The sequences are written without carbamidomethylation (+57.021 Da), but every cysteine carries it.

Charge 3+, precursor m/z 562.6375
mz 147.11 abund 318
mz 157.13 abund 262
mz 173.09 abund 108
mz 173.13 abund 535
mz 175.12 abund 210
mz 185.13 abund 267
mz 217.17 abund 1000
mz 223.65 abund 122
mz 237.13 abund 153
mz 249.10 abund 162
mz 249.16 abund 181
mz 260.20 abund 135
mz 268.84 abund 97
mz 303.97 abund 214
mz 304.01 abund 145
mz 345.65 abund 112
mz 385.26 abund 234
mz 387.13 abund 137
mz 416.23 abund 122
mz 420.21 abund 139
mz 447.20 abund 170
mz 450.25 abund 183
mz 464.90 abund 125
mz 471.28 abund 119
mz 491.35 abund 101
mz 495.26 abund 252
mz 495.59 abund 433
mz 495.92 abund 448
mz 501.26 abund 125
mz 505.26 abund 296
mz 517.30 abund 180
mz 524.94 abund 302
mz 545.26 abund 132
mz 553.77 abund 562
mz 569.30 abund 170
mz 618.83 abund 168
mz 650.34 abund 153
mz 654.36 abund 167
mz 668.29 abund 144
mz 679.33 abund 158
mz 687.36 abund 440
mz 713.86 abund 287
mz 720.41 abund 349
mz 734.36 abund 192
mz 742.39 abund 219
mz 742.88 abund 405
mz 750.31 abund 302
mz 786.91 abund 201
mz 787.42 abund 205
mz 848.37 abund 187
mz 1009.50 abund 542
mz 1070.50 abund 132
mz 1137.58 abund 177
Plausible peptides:
1. LAQHVKPEEHEQLK, 0.99
Mods: none
Elemental formula: C74H120N22O23
Theoretical neutral mass: 1684.8897 Da
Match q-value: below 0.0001
Precursor neutral mass: 1684.891 Da
Residues the ladder does not order: P7-E9, E11-Q12
Labelled peaks: 147.11 [y1]; 260.20 [y2]; 517.30 [y4]; 654.36 [y5]; 1009.50 [y8]; 505.26 [y8^2]; 569.30 [y9^2]; 618.83 [y10^2]; 687.36 [y11^2]; 786.91 [y13^2]; 524.94 [y13^3]; 185.13 [b2]; 450.25 [b4]; 713.86 [b12^2]; 742.39 [y12-H2O^2]; 742.88 [y12-NH3^2]; 157.13 [a2]

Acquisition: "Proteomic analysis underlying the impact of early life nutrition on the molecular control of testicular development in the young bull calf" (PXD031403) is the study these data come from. The sample under study is from Bos taurus. Recorded for this sample: material: testes parenchyma. Digestion enzyme: trypsin. MS instrument: Q Exactive | fragmentation: HCD.